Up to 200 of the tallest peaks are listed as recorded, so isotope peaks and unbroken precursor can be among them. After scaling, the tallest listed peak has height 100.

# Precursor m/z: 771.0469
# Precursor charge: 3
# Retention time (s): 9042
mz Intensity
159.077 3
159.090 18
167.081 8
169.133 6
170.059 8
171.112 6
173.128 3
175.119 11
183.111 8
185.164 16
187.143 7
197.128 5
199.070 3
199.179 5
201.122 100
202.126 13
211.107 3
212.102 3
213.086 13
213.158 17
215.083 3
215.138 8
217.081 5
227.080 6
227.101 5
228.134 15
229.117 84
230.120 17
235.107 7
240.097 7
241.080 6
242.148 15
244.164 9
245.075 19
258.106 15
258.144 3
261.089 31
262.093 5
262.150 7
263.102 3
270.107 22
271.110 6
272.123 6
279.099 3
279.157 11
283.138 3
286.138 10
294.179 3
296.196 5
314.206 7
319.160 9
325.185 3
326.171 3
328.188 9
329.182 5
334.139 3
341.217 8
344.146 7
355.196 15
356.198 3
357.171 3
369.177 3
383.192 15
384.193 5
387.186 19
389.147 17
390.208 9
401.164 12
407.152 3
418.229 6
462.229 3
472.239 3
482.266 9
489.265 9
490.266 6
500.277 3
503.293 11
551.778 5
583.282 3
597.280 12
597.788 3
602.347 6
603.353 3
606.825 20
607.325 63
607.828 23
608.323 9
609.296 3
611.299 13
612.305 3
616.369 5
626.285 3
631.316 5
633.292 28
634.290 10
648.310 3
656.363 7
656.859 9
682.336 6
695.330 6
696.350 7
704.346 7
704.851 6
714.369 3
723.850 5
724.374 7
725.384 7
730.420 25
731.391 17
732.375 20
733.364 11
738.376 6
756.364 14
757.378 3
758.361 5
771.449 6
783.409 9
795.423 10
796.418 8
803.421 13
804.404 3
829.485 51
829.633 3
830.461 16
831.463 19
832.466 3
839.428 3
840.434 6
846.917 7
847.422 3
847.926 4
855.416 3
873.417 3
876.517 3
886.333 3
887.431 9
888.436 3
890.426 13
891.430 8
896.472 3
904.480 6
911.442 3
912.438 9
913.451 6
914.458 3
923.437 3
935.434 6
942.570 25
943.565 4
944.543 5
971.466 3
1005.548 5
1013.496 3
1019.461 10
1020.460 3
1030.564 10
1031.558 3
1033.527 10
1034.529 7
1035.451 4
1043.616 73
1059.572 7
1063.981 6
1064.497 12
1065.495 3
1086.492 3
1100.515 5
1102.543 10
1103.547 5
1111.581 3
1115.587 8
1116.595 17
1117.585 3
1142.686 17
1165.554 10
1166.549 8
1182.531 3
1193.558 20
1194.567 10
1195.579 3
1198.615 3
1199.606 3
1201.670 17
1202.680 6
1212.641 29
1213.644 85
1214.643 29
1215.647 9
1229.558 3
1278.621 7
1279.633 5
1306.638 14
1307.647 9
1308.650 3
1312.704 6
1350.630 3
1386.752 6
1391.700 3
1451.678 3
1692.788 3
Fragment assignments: 279.099 -> y2, 407.152 -> y3, 242.148 -> b2, 341.217 -> b3, 607.325 -> b5, 904.480 -> b8, 1033.527 -> b9, 1193.558 -> b10, 597.280 -> b10^2, 1306.638 -> b11, 704.346 -> b12^2, 846.917 -> b15^2, 261.089 -> y2-18, 389.147 -> y3-18, 912.438 -> y16-18^2, 723.850 -> b13-18^2, 262.093 -> y2-18+i, 608.323 -> b5+i, 704.851 -> b12^2+i, 847.422 -> b15^2+i, 847.926 -> b15^2+2i, 1034.529 -> b9+i, 1194.567 -> b10+i, 1195.579 -> b10+2i, 1307.647 -> b11+i, 1308.650 -> b11+2i
Best match: LQVEHPVTEC[Carbamidomethyl]ITGLDLVQEM 90%
PTMs: carbamidomethylation on C10; Chemical formula: C99H163N25O34S2; Monoisotopic mass: 2310.1236 Da; Source protein: Propionyl-CoA carboxylase alpha chain, mitochondrial (Pcca, Q91ZA3); Protein's organism: Mus musculus

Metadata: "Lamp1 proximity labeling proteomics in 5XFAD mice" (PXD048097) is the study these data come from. Sample species: Mus musculus. Conditions of this sample: treatment: proximity labeling with Lamp1 bait. Peptides were produced with trypsin as the protease. Mass spectrometer Q Exactive, fragmentation HCD.